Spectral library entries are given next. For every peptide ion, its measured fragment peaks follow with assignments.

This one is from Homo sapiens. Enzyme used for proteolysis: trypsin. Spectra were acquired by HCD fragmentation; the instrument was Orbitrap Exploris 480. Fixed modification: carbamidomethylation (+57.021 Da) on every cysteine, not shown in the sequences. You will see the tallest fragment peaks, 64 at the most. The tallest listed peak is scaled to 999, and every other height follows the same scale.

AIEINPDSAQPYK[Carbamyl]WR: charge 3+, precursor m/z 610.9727
[
120.081,"137"
129.102,"61"
136.075,"95" (imm(Y))
155.080,"78"
157.133,"426" (a2)
169.133,"68"
185.092,"100"
185.128,"219" (b2)
197.128,"58"
213.087,"77"
215.138,"75"
217.096,"73"
217.505,"62"
227.670,"88"
234.123,"435"
237.123,"193"
262.119,"100"
265.120,"74"
314.170,"176" (b3)
325.186,"124" (internal-INP)
358.134,"128"
361.196,"63" (y2)
363.694,"55"
375.207,"62"
382.206,"116"
388.204,"162"
396.712,"143" (y5++)
398.132,"108"
437.210,"60"
442.558,"81"
449.177,"106"
465.206,"79"
474.904,"102"
480.249,"232"
483.220,"167"
495.183,"70"
499.212,"115" (internal-PDSAQ)
500.243,"120"
508.252,"112"
518.289,"80"
532.299,"57" (y3)
541.293,"85" (b5)
548.243,"123"
565.273,"77"
567.309,"55"
576.235,"92"
583.288,"92"
593.262,"293"
594.256,"156"
646.316,"57"
663.332,"141"
673.350,"57"
687.375,"68"
711.856,"206"
712.340,"66"
749.406,"229"
775.403,"358"
785.393,"61"
792.412,"999" (y5)
794.435,"107"
862.436,"104"
920.473,"118" (y6)
959.490,"573"
1188.601,"65"
]
Confidence: 0.90